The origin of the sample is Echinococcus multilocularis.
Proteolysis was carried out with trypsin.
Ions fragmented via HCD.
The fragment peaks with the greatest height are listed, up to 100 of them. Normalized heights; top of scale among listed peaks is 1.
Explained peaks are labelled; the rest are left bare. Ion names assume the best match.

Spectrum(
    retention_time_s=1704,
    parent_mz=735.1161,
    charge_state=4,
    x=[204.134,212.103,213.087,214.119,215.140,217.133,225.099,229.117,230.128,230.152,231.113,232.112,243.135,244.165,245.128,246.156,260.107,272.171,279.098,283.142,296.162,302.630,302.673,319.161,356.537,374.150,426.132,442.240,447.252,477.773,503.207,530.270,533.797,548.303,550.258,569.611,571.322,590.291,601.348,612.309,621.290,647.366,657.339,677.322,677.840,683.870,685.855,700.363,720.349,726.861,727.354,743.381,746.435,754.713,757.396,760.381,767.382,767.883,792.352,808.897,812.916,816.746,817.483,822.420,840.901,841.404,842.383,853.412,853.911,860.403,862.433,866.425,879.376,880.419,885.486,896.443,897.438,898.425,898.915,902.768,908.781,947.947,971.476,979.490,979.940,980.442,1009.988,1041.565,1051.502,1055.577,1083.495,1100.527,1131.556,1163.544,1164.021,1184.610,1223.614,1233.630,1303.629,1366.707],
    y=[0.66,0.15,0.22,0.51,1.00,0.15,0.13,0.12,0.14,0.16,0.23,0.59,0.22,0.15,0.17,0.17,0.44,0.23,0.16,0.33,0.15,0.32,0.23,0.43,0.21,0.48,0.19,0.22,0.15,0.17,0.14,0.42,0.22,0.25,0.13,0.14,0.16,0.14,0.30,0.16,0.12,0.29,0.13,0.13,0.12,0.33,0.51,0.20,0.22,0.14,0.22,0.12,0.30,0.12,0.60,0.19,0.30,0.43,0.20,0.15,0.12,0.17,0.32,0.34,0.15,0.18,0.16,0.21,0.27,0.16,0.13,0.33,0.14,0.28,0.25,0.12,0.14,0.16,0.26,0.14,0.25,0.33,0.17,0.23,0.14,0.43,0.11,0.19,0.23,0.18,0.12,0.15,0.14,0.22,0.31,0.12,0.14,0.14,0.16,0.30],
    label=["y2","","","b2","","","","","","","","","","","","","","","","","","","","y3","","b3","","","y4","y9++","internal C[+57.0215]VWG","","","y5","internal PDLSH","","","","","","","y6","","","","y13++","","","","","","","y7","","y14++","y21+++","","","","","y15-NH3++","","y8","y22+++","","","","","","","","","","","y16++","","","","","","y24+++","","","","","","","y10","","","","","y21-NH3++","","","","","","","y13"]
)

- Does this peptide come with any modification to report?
  The answer is yes: carbamidomethylation on C3.

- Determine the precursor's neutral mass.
  Applying (m/z − 1.00728) × 4 yields 2936.435 Da.

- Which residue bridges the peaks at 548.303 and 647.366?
  Observed 99.063, residue mass 99.068, matched to valine (V).

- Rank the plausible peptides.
  NVC[+57.0215]VWGNHSNKQFPDLSHAVVTKDGK
Confidence: 0.99
Also possible: n/a

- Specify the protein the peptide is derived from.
  Malate dehydrogenase, cytoplasmic (EmuJ_000417100, A0A068Y451), residues 180 to 205.

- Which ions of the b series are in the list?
  b2 and b3.